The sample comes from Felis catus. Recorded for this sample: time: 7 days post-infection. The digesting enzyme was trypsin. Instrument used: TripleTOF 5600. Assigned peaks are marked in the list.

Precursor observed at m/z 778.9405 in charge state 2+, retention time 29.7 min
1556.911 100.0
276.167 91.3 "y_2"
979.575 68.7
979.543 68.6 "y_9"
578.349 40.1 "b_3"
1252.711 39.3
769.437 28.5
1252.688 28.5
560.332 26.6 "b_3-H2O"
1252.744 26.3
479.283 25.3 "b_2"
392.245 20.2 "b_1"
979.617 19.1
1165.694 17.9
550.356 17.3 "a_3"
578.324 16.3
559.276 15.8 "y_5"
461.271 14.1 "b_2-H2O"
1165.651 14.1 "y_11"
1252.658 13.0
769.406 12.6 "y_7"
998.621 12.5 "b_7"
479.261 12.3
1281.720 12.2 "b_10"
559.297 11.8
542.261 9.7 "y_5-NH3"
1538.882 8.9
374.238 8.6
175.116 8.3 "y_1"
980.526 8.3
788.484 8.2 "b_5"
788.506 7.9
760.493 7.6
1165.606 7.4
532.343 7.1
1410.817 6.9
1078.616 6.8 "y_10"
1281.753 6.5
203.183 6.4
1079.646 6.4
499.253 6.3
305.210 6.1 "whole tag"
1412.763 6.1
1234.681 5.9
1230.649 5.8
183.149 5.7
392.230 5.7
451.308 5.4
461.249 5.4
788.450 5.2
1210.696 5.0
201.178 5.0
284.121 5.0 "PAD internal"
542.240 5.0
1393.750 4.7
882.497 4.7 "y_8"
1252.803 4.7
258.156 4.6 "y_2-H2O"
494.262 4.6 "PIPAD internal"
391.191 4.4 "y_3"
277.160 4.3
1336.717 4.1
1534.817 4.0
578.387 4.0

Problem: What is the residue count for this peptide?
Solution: Residue count: 12.

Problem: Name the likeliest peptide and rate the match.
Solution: (+304.21)-SSVPIPIPADTR, probability 90%

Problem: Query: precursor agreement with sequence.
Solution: A theoretical m/z of 778.9511 puts the error at -13.6 ppm.

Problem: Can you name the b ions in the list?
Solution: b1, b2, b3, b5, b7 and b10.

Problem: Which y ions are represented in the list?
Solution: y1, y2, y3, y5, y7, y8, y9, y10 and y11.

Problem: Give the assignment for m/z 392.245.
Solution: m/z 392.245: b_1, the first residue (S), charge 1+.